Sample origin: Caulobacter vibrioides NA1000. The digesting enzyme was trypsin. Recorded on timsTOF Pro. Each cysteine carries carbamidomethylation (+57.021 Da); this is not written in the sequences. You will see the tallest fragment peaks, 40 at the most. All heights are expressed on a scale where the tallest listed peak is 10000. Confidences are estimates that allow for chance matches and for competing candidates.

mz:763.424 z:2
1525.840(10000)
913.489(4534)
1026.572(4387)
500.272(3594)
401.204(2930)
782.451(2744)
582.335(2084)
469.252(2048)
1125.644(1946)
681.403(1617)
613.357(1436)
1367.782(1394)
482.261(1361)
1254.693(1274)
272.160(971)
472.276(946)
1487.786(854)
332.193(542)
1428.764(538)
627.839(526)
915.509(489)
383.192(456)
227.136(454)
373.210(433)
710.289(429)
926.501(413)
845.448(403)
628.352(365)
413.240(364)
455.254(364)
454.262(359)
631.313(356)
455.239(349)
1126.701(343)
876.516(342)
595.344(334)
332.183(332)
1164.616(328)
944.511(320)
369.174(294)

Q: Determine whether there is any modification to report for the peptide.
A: No reportable modification.

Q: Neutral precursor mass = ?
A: It is 1524.833 Da, since (m/z − 1.00728) × 2 gives that value.

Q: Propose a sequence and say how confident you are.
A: SALEVIMTVLHAGGK (very high)

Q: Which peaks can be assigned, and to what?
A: 272.160 is b3, 332.193 is y4, 373.210 is a4, 383.192 is b4-H2O, 401.204 is b4, 413.240 is internal ALEV, 469.252 is y5, 472.276 is a5, 482.261 is b5-H2O, 500.272 is b5, 582.335 is y6, 595.344 is b6-H2O, 613.357 is b6, 627.839 is y12^2+, 681.403 is y7, 782.451 is y8, 845.448 is b8, 913.489 is y9, 926.501 is b9-H2O, 944.511 is b9, 1026.572 is y10, 1125.644 is y11, 1254.693 is y12, 1367.782 is y13, 1525.840 is parent